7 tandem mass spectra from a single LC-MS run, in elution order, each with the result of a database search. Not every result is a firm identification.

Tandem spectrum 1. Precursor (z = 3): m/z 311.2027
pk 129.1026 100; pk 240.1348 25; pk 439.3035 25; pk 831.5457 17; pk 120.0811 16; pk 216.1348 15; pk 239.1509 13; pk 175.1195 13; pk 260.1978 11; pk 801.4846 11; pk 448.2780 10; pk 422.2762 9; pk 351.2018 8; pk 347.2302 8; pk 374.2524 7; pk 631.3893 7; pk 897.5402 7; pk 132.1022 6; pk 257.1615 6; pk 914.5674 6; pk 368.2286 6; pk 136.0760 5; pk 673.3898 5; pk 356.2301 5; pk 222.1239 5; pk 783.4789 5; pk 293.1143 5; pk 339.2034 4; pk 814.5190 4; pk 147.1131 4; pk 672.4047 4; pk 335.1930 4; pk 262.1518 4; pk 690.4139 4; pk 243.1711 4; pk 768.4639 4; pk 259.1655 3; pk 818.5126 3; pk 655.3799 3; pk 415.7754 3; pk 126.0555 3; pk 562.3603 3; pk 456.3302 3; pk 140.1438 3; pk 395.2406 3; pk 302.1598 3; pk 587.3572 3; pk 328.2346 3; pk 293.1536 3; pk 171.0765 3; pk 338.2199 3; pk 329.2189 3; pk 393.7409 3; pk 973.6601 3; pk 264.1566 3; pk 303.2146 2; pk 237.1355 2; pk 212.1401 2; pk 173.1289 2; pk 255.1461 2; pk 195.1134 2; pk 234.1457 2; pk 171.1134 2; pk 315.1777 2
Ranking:
- KQKVTSKI: 0.98
Modifications: none | Formula: C41H78N12O12 | Calculated mass: 930.5862 Da | Protein's organism: Homo sapiens
Labelled peaks:
pk 129.1026 100 unassigned; pk 240.1348 25 b2-NH3; pk 439.3035 25 unassigned; pk 831.5457 17 unassigned; pk 120.0811 16 b2-H2O 2+; pk 216.1348 15 unassigned; pk 239.1509 13 b2-H2O; pk 175.1195 13 unassigned; pk 260.1978 11 y2; pk 801.4846 11 unassigned; pk 448.2780 10 y4; pk 422.2762 9 unassigned; pk 351.2018 8 unassigned; pk 347.2302 8 y3; pk 374.2524 7 unassigned; pk 631.3893 7 unassigned; pk 897.5402 7 unassigned; pk 132.1022 6 y1; pk 257.1615 6 b2; pk 914.5674 6 unassigned; pk 368.2286 6 b3-NH3; pk 136.0760 5 unassigned; pk 673.3898 5 unassigned; pk 356.2301 5 QKV internal; pk 222.1239 5 unassigned; pk 783.4789 5 b7-NH3; pk 293.1143 5 unassigned; pk 339.2034 4 unassigned; pk 814.5190 4 unassigned; pk 147.1131 4 unassigned; pk 672.4047 4 b6; pk 335.1930 4 unassigned; pk 262.1518 4 unassigned; pk 690.4139 4 unassigned; pk 243.1711 4 y2-NH3; pk 768.4639 4 unassigned; pk 259.1655 3 unassigned; pk 818.5126 3 unassigned; pk 655.3799 3 b6-NH3; pk 415.7754 3 unassigned; pk 126.0555 3 unassigned; pk 562.3603 3 unassigned; pk 456.3302 3 unassigned; pk 140.1438 3 unassigned; pk 395.2406 3 unassigned; pk 302.1598 3 unassigned; pk 587.3572 3 unassigned; pk 328.2346 3 unassigned; pk 293.1536 3 unassigned; pk 171.0765 3 unassigned; pk 338.2199 3 unassigned; pk 329.2189 3 y3-H2O; pk 393.7409 3 y7-NH3 2+; pk 973.6601 3 unassigned; pk 264.1566 3 unassigned; pk 303.2146 2 unassigned; pk 237.1355 2 unassigned; pk 212.1401 2 unassigned; pk 173.1289 2 unassigned; pk 255.1461 2 unassigned; pk 195.1134 2 unassigned; pk 234.1457 2 unassigned; pk 171.1134 2 unassigned; pk 315.1777 2 unassigned

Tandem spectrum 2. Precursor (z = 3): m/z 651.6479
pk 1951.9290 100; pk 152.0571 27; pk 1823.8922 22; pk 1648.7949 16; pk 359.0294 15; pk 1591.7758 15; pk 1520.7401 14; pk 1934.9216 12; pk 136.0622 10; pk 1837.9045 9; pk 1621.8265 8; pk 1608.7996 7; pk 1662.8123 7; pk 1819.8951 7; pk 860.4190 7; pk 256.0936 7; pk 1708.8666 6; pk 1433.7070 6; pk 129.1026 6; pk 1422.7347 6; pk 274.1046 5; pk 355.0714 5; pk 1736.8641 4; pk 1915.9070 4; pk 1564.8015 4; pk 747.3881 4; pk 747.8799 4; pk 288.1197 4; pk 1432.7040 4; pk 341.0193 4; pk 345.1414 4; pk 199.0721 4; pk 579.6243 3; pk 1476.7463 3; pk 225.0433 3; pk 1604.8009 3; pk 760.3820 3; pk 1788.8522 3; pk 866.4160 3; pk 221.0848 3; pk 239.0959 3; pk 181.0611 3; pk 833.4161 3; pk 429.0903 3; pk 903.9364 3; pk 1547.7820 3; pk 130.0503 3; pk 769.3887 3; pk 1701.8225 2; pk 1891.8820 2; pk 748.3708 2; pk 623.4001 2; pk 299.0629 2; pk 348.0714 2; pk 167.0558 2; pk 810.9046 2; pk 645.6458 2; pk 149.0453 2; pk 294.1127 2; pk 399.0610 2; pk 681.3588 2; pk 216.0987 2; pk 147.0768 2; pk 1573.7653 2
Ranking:
- [+42.0106]-SSGAASGTGRGRPRGGGPGPGD: 0.90
Modifications: acetylation on the N-terminus | Formula: C76H125N31O30 | Calculated mass: 1951.9209 Da | Protein's organism: Homo sapiens
Labelled peaks:
pk 1951.9290 100 unassigned; pk 152.0571 27 unassigned; pk 1823.8922 22 y21; pk 1648.7949 16 b19-NH3; pk 359.0294 15 unassigned; pk 1591.7758 15 b18-NH3; pk 1520.7401 14 y17-NH3; pk 1934.9216 12 unassigned; pk 136.0622 10 unassigned; pk 1837.9045 9 unassigned; pk 1621.8265 8 unassigned; pk 1608.7996 7 b18; pk 1662.8123 7 y19-NH3; pk 1819.8951 7 b21; pk 860.4190 7 y20-NH3 2+; pk 256.0936 7 b3-H2O; pk 1708.8666 6 unassigned; pk 1433.7070 6 y16-NH3; pk 129.1026 6 unassigned; pk 1422.7347 6 unassigned; pk 274.1046 5 b3; pk 355.0714 5 unassigned; pk 1736.8641 4 y20; pk 1915.9070 4 unassigned; pk 1564.8015 4 unassigned; pk 747.3881 4 unassigned; pk 747.8799 4 unassigned; pk 288.1197 4 y3; pk 1432.7040 4 unassigned; pk 341.0193 4 unassigned; pk 345.1414 4 b4; pk 199.0721 4 b2-H2O; pk 579.6243 3 y20 3+; pk 1476.7463 3 unassigned; pk 225.0433 3 unassigned; pk 1604.8009 3 unassigned; pk 760.3820 3 y17-H2O 2+; pk 1788.8522 3 unassigned; pk 866.4160 3 y10; pk 221.0848 3 unassigned; pk 239.0959 3 unassigned; pk 181.0611 3 unassigned; pk 833.4161 3 b19 2+; pk 429.0903 3 unassigned; pk 903.9364 3 y21-NH3 2+; pk 1547.7820 3 unassigned; pk 130.0503 3 b1; pk 769.3887 3 y17 2+; pk 1701.8225 2 unassigned; pk 1891.8820 2 unassigned; pk 748.3708 2 unassigned; pk 623.4001 2 unassigned; pk 299.0629 2 unassigned; pk 348.0714 2 unassigned; pk 167.0558 2 unassigned; pk 810.9046 2 unassigned; pk 645.6458 2 parent-H2O 3+; pk 149.0453 2 unassigned; pk 294.1127 2 unassigned; pk 399.0610 2 unassigned; pk 681.3588 2 unassigned; pk 216.0987 2 SGA internal; pk 147.0768 2 unassigned; pk 1573.7653 2 unassigned

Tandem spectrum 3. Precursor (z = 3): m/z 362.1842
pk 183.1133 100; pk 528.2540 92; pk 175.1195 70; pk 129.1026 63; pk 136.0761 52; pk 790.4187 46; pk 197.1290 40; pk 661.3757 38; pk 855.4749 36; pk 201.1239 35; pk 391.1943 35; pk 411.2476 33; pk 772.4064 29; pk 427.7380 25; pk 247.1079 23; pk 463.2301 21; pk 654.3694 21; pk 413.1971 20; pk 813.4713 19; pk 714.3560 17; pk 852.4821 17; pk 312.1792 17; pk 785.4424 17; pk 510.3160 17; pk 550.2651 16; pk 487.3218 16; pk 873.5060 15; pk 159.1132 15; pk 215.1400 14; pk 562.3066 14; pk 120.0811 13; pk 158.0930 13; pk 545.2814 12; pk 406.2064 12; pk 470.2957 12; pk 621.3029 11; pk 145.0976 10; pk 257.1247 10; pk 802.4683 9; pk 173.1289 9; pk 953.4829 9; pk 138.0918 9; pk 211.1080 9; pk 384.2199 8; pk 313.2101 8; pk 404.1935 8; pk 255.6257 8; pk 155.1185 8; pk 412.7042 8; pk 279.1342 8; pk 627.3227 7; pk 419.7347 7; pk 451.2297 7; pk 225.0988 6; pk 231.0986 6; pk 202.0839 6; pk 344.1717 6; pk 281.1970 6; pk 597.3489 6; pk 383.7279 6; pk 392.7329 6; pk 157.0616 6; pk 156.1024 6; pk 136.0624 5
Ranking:
- ELQSVHSER: 0.98
Modifications: none | Formula: C44H73N15O17 | Calculated mass: 1083.5309 Da | Protein's organism: Homo sapiens
Labelled peaks:
pk 183.1133 100 unassigned; pk 528.2540 92 y4; pk 175.1195 70 y1; pk 129.1026 63 unassigned; pk 136.0761 52 unassigned; pk 790.4187 46 unassigned; pk 197.1290 40 unassigned; pk 661.3757 38 unassigned; pk 855.4749 36 unassigned; pk 201.1239 35 unassigned; pk 391.1943 35 y3; pk 411.2476 33 unassigned; pk 772.4064 29 unassigned; pk 427.7380 25 unassigned; pk 247.1079 23 unassigned; pk 463.2301 21 unassigned; pk 654.3694 21 unassigned; pk 413.1971 20 y7-NH3 2+; pk 813.4713 19 unassigned; pk 714.3560 17 y6; pk 852.4821 17 unassigned; pk 312.1792 17 unassigned; pk 785.4424 17 unassigned; pk 510.3160 17 unassigned; pk 550.2651 16 unassigned; pk 487.3218 16 unassigned; pk 873.5060 15 unassigned; pk 159.1132 15 unassigned; pk 215.1400 14 a2; pk 562.3066 14 unassigned; pk 120.0811 13 unassigned; pk 158.0930 13 y1-NH3; pk 545.2814 12 unassigned; pk 406.2064 12 unassigned; pk 470.2957 12 unassigned; pk 621.3029 11 unassigned; pk 145.0976 10 unassigned; pk 257.1247 10 unassigned; pk 802.4683 9 unassigned; pk 173.1289 9 unassigned; pk 953.4829 9 unassigned; pk 138.0918 9 unassigned; pk 211.1080 9 unassigned; pk 384.2199 8 unassigned; pk 313.2101 8 unassigned; pk 404.1935 8 unassigned; pk 255.6257 8 y4-H2O 2+; pk 155.1185 8 unassigned; pk 412.7042 8 y7-H2O 2+; pk 279.1342 8 unassigned; pk 627.3227 7 y5; pk 419.7347 7 unassigned; pk 451.2297 7 unassigned; pk 225.0988 6 unassigned; pk 231.0986 6 unassigned; pk 202.0839 6 unassigned; pk 344.1717 6 unassigned; pk 281.1970 6 unassigned; pk 597.3489 6 unassigned; pk 383.7279 6 unassigned; pk 392.7329 6 unassigned; pk 157.0616 6 unassigned; pk 156.1024 6 unassigned; pk 136.0624 5 unassigned

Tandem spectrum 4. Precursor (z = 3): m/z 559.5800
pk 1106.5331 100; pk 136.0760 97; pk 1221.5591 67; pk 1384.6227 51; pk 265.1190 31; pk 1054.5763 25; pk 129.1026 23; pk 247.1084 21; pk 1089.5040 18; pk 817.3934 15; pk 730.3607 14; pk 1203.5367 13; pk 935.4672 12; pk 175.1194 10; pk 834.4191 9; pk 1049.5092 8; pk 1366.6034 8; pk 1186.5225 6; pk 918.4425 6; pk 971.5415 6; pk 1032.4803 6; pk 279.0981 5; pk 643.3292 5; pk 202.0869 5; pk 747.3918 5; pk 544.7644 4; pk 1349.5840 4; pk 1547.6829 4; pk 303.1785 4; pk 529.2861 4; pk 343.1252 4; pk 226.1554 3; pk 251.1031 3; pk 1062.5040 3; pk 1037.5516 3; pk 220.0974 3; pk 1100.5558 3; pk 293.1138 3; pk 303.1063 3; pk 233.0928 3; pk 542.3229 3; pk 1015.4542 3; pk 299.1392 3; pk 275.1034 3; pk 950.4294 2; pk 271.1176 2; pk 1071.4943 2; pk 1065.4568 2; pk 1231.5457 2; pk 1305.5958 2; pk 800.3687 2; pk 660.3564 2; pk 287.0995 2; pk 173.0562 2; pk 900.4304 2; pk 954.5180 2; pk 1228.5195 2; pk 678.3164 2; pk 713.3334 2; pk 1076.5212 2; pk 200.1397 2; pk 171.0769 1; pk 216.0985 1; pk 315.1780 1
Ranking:
- EYYDGNTSSNSRQR: 0.99
Modifications: none | Formula: C67H101N23O28 | Calculated mass: 1675.7186 Da | Protein's organism: Homo sapiens
Labelled peaks:
pk 1106.5331 100 y10; pk 136.0760 97 imm. Y; pk 1221.5591 67 y11; pk 1384.6227 51 y12; pk 265.1190 31 a2; pk 1054.5763 25 unassigned; pk 129.1026 23 unassigned; pk 247.1084 21 unassigned; pk 1089.5040 18 y10-NH3; pk 817.3934 15 y7-NH3; pk 730.3607 14 y6-NH3; pk 1203.5367 13 unassigned; pk 935.4672 12 y8; pk 175.1194 10 y1; pk 834.4191 9 y7; pk 1049.5092 8 y9; pk 1366.6034 8 y12-H2O; pk 1186.5225 6 unassigned; pk 918.4425 6 y8-NH3; pk 971.5415 6 unassigned; pk 1032.4803 6 y9-NH3; pk 279.0981 5 YD internal; pk 643.3292 5 y5-NH3; pk 202.0869 5 unassigned; pk 747.3918 5 y6; pk 544.7644 4 y10-H2O 2+; pk 1349.5840 4 unassigned; pk 1547.6829 4 y13; pk 303.1785 4 y2; pk 529.2861 4 y4-NH3; pk 343.1252 4 unassigned; pk 226.1554 3 unassigned; pk 251.1031 3 YD-CO internal; pk 1062.5040 3 unassigned; pk 1037.5516 3 unassigned; pk 220.0974 3 unassigned; pk 1100.5558 3 unassigned; pk 293.1138 3 b2; pk 303.1063 3 unassigned; pk 233.0928 3 unassigned; pk 542.3229 3 unassigned; pk 1015.4542 3 unassigned; pk 299.1392 3 unassigned; pk 275.1034 3 b2-H2O; pk 950.4294 2 unassigned; pk 271.1176 2 unassigned; pk 1071.4943 2 unassigned; pk 1065.4568 2 unassigned; pk 1231.5457 2 unassigned; pk 1305.5958 2 unassigned; pk 800.3687 2 unassigned; pk 660.3564 2 y5; pk 287.0995 2 DGN internal; pk 173.0562 2 DG internal; pk 900.4304 2 unassigned; pk 954.5180 2 unassigned; pk 1228.5195 2 unassigned; pk 678.3164 2 unassigned; pk 713.3334 2 unassigned; pk 1076.5212 2 unassigned; pk 200.1397 2 unassigned; pk 171.0769 1 unassigned; pk 216.0985 1 NT internal; pk 315.1780 1 unassigned

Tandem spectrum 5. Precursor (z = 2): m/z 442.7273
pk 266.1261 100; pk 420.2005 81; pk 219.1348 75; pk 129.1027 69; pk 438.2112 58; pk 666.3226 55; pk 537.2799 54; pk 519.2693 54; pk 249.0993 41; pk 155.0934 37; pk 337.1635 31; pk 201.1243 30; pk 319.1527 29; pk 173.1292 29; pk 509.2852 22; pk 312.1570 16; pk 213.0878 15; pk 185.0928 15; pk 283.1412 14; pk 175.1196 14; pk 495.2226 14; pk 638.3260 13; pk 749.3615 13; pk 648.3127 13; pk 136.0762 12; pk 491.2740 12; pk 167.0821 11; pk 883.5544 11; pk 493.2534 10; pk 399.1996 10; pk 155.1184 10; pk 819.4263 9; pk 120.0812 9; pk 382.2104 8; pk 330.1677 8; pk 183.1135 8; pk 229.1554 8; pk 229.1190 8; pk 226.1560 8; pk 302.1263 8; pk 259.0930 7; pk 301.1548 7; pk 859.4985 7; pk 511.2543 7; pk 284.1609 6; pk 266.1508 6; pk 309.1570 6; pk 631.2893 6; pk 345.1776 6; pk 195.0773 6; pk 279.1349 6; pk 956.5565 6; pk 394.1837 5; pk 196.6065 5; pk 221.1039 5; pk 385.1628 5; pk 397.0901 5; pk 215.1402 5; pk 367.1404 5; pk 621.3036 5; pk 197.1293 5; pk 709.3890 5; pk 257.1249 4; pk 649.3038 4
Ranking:
- HQATVETV: 0.90
Modifications: none | Formula: C37H61N11O14 | Calculated mass: 883.4399 Da | Protein's organism: Homo sapiens
Labelled peaks:
pk 266.1261 100 b2; pk 420.2005 81 b4-H2O; pk 219.1348 75 y2; pk 129.1027 69 unassigned; pk 438.2112 58 b4; pk 666.3226 55 b6; pk 537.2799 54 b5; pk 519.2693 54 b5-H2O; pk 249.0993 41 b2-NH3; pk 155.0934 37 unassigned; pk 337.1635 31 b3; pk 201.1243 30 y2-H2O; pk 319.1527 29 b3-H2O; pk 173.1292 29 unassigned; pk 509.2852 22 a5; pk 312.1570 16 unassigned; pk 213.0878 15 unassigned; pk 185.0928 15 unassigned; pk 283.1412 14 unassigned; pk 175.1196 14 unassigned; pk 495.2226 14 unassigned; pk 638.3260 13 a6; pk 749.3615 13 b7-H2O; pk 648.3127 13 b6-H2O; pk 136.0762 12 unassigned; pk 491.2740 12 unassigned; pk 167.0821 11 unassigned; pk 883.5544 11 unassigned; pk 493.2534 10 unassigned; pk 399.1996 10 unassigned; pk 155.1184 10 unassigned; pk 819.4263 9 unassigned; pk 120.0812 9 unassigned; pk 382.2104 8 unassigned; pk 330.1677 8 y3-H2O; pk 183.1135 8 unassigned; pk 229.1554 8 unassigned; pk 229.1190 8 VE internal; pk 226.1560 8 unassigned; pk 302.1263 8 unassigned; pk 259.0930 7 unassigned; pk 301.1548 7 unassigned; pk 859.4985 7 unassigned; pk 511.2543 7 unassigned; pk 284.1609 6 unassigned; pk 266.1508 6 unassigned; pk 309.1570 6 unassigned; pk 631.2893 6 unassigned; pk 345.1776 6 unassigned; pk 195.0773 6 unassigned; pk 279.1349 6 unassigned; pk 956.5565 6 unassigned; pk 394.1837 5 unassigned; pk 196.6065 5 unassigned; pk 221.1039 5 unassigned; pk 385.1628 5 unassigned; pk 397.0901 5 unassigned; pk 215.1402 5 unassigned; pk 367.1404 5 unassigned; pk 621.3036 5 unassigned; pk 197.1293 5 unassigned; pk 709.3890 5 unassigned; pk 257.1249 4 unassigned; pk 649.3038 4 unassigned

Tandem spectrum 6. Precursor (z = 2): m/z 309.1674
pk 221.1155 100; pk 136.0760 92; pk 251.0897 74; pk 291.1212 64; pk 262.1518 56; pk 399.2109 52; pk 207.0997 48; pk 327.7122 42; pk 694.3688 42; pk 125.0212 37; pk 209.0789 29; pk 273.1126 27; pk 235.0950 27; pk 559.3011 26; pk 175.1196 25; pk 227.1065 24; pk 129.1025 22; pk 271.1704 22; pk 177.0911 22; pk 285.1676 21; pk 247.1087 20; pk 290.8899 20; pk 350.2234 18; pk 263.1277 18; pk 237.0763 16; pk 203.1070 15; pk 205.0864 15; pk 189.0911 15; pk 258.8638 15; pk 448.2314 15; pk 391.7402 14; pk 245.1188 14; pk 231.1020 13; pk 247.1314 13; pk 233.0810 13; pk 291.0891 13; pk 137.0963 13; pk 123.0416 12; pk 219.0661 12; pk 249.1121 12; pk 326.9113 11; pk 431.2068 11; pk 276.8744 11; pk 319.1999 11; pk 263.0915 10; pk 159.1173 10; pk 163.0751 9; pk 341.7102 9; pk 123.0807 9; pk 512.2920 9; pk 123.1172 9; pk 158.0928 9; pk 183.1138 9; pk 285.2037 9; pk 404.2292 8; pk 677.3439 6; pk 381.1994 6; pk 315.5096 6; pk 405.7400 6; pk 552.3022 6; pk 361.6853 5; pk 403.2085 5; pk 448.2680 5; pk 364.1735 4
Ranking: not identified

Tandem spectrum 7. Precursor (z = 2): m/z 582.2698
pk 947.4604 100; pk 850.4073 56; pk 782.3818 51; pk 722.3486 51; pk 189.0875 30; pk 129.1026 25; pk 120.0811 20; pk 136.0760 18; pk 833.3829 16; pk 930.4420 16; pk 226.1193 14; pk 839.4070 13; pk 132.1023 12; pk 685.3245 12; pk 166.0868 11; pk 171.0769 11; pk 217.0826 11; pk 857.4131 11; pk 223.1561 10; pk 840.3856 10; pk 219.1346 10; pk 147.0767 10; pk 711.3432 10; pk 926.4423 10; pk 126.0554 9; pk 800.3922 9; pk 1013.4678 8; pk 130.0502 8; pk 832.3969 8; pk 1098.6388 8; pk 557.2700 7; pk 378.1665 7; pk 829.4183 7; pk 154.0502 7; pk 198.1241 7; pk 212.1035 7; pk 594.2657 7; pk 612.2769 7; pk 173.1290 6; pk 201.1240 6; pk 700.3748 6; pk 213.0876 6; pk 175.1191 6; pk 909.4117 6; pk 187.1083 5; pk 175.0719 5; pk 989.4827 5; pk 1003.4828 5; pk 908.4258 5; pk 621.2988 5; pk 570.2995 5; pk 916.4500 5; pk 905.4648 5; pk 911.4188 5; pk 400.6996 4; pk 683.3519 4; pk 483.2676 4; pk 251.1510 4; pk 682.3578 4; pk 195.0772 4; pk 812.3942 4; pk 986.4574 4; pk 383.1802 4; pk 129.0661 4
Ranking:
- SEPQTRSPDF: 0.95
Modifications: none | Formula: C49H74N14O19 | Calculated mass: 1162.5255 Da | Protein's organism: Homo sapiens
Labelled peaks:
pk 947.4604 100 y8; pk 850.4073 56 y7; pk 782.3818 51 unassigned; pk 722.3486 51 y6; pk 189.0875 30 a2; pk 129.1026 25 unassigned; pk 120.0811 20 imm. F; pk 136.0760 18 unassigned; pk 833.3829 16 y7-NH3; pk 930.4420 16 y8-NH3; pk 226.1193 14 PQ internal; pk 839.4070 13 unassigned; pk 132.1023 12 unassigned; pk 685.3245 12 unassigned; pk 166.0868 11 y1; pk 171.0769 11 unassigned; pk 217.0826 11 b2; pk 857.4131 11 unassigned; pk 223.1561 10 unassigned; pk 840.3856 10 unassigned; pk 219.1346 10 unassigned; pk 147.0767 10 unassigned; pk 711.3432 10 unassigned; pk 926.4423 10 unassigned; pk 126.0554 9 unassigned; pk 800.3922 9 unassigned; pk 1013.4678 8 unassigned; pk 130.0502 8 unassigned; pk 832.3969 8 y7-H2O; pk 1098.6388 8 unassigned; pk 557.2700 7 unassigned; pk 378.1665 7 y3; pk 829.4183 7 unassigned; pk 154.0502 7 unassigned; pk 198.1241 7 PQ-CO internal; pk 212.1035 7 unassigned; pk 594.2657 7 unassigned; pk 612.2769 7 unassigned; pk 173.1290 6 unassigned; pk 201.1240 6 unassigned; pk 700.3748 6 unassigned; pk 213.0876 6 PD internal; pk 175.1191 6 unassigned; pk 909.4117 6 unassigned; pk 187.1083 5 unassigned; pk 175.0719 5 unassigned; pk 989.4827 5 unassigned; pk 1003.4828 5 unassigned; pk 908.4258 5 unassigned; pk 621.2988 5 y5; pk 570.2995 5 PQTRS internal; pk 916.4500 5 unassigned; pk 905.4648 5 unassigned; pk 911.4188 5 unassigned; pk 400.6996 4 unassigned; pk 683.3519 4 unassigned; pk 483.2676 4 PQTR internal; pk 251.1510 4 unassigned; pk 682.3578 4 unassigned; pk 195.0772 4 unassigned; pk 812.3942 4 unassigned; pk 986.4574 4 unassigned; pk 383.1802 4 unassigned; pk 129.0661 4 unassigned

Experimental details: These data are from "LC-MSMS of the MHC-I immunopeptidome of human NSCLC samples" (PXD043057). The analysed material came from Homo sapiens. Sample details: material: lung tumor tissue; clinical group: non-small cell lung carcinoma; extract: MHC class I immunoprecipitation (W6/32), eluted peptides. Prep note: protease digestion skipped. Instrument for these spectra: orbitrap.